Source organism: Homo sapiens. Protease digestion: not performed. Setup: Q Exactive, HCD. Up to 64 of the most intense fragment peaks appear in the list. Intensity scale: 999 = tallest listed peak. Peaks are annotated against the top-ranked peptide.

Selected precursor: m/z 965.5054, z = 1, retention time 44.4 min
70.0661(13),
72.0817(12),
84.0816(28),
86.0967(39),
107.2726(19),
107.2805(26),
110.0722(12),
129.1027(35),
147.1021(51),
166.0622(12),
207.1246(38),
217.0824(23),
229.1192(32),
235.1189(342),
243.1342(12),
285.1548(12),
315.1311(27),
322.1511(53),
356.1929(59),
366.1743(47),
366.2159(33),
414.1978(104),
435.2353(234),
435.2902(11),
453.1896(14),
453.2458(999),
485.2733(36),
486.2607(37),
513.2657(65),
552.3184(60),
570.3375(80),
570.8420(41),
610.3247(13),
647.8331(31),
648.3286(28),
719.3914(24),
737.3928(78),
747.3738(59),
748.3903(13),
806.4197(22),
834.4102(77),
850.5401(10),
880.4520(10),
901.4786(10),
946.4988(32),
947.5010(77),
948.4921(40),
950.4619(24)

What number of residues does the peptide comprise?
Its length is 9 residues.

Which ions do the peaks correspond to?
m/z 356.1929: y3
m/z 453.2458: y4
m/z 552.3184: y5
m/z 737.3928: y7
m/z 229.1192: b2
m/z 414.1978: b4
m/z 513.2657: b5
m/z 610.3247: b6
m/z 747.3738: b7
m/z 834.4102: b8
m/z 435.2353: y4-H2O
m/z 719.3914: y7-H2O
m/z 485.2733: a5
m/z 806.4197: a8
m/z 947.5010: precursor-H2O
m/z 207.1246: int PH-CO
m/z 235.1189: int PH
m/z 285.1548: int GQV
m/z 315.1311: int EGQ
m/z 322.1511: int PHS
m/z 70.0661: imm(P)
m/z 72.0817: imm(V)
m/z 86.0967: imm(L/I)
m/z 110.0722: imm(H)

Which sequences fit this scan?
VEGQVPHSL - 99%